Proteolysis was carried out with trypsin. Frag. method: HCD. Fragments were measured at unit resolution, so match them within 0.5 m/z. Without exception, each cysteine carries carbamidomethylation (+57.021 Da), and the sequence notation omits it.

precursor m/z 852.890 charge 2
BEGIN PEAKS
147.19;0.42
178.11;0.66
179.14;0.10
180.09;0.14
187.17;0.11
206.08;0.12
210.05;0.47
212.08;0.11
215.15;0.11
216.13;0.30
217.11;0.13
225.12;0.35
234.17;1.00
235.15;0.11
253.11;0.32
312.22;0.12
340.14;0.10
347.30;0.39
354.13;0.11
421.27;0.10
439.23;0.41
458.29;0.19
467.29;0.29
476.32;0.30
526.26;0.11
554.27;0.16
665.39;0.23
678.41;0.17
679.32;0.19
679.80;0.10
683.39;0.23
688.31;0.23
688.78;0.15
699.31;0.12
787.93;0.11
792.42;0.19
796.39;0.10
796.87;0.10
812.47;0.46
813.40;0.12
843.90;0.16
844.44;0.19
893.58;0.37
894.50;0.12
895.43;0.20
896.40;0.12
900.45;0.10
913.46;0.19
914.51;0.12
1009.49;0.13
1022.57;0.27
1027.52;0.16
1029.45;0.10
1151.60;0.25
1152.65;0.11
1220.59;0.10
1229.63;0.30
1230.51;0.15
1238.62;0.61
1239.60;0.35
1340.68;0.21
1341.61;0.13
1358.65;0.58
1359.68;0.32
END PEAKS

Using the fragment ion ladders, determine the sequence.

Precursor: m/z 852.890; charge: 2+; neutral mass: 1703.765 Da.

We read the y series from the C-terminus, starting from water plus a proton (19.018):
y1 147.19: +128.17 = K/Q
y2 234.17: +86.98 = S
y3 347.30: +113.13 = L/I
y4 476.32: +129.02 = E
y6 678.41: +202.09 = a gap that may be A + M, or D + S, or T + T (this step gives no order)
y7 792.42: +114.01 = N
y8 893.58: +101.16 = T
y9 1022.57: +128.99 = E
y10 1151.60: +129.03 = E
y11 1238.62: +87.02 = S
MH+ minus the last y ion: 466.15 = an open gap

b series, N-terminal residue first, counted from a proton (1.007):
b2 215.15: +214.14 = a gap that may be D + V, or L/I + T (this step gives no order)
b4 467.29: +252.14 = a gap that may be D + H (this step gives no order)
b5 554.27: +86.98 = S
b6 683.39: +129.12 = E
b7 812.47: +129.08 = E
b8 913.46: +100.99 = T
b9 1027.52: +114.06 = N
b11 1229.63: +202.11 = a gap that may be A + M, or D + S, or T + T (this step gives no order)
b12 1358.65: +129.02 = E
From the final b ion to the full peptide (MH+, water subtracted): 328.11 = an open gap

These singly charged ions give only part of the sequence: (214.14 Da)(252.14 Da)SEETN(202.11 Da)ELS(K/Q). Leu and Ile weigh the same, so both are written L.

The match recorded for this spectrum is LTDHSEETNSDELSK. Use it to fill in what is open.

Gap 214.14 -> LT (214.132)
Gap 252.14 -> DH (252.086)
Gap 202.11 -> SD (202.059)
The peptide's calculated mass is 1703.749 Da.

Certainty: fairly confident, 90%
Ion assignments:
234.17	y2
1238.62	y11
1358.65	b12
812.47	b7
147.19	y1
347.30	y3
893.58	y8
1239.60	y11 13C
1359.68	b12 13C
476.32	y4
1229.63	b11
467.29	b4
1022.57	y9
1151.60	y10
665.39	b6-H2O
683.39	b6
688.31	y12++
1340.68	b12-H2O
895.43	b8-H2O
792.42	y7
458.29	y4-H2O
913.46	b8
678.41	y6
1027.52	b9
843.90	parent-H2O++
554.27	b5
1230.51	b11 13C
1009.49	b9-H2O
894.50	y8 13C
896.40	b8-H2O 13C
813.40	b7 13C
914.51	b8 13C
312.22	b3-H2O
1152.65	y10 13C
526.26	a5
187.17	a2
215.15	b2
1220.59	y11-H2O
796.39	y14++